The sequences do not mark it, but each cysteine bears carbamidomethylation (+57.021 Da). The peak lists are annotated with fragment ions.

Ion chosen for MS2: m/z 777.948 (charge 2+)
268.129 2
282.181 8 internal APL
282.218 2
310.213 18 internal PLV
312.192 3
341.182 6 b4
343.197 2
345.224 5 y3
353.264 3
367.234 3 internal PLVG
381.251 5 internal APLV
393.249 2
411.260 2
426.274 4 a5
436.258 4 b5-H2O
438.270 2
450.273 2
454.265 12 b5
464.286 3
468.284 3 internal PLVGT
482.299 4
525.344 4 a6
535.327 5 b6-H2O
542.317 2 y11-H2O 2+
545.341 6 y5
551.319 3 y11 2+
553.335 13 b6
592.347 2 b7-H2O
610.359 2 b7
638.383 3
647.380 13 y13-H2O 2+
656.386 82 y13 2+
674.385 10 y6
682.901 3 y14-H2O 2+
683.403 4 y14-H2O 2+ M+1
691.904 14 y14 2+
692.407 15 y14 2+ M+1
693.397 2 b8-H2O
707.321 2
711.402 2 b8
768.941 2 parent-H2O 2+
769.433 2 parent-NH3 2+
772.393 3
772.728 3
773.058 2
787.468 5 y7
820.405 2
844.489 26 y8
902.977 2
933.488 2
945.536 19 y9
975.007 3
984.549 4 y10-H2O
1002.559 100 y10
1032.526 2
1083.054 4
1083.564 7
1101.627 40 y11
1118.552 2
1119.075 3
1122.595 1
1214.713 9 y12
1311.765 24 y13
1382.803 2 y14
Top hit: TAAPLVGTGIESIVAR
Reliability: near certain, 99%
Modified residues: none
Monoisotopic mass: 1553.8777 Da
Explained intensity: 88%
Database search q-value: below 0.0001
Protein: DNA-directed RNA polymerase subunit beta (rpoB, Q1D7U3)
Observed mass: 1553.881 Da

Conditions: Sample: Myxococcus xanthus DK 1622. Sample conditions: strain: DK1622 background; material: cells. Protease used: trypsin. The peptide ions were fragmented by HCD; the mass spectrometer was Orbitrap Exploris 480.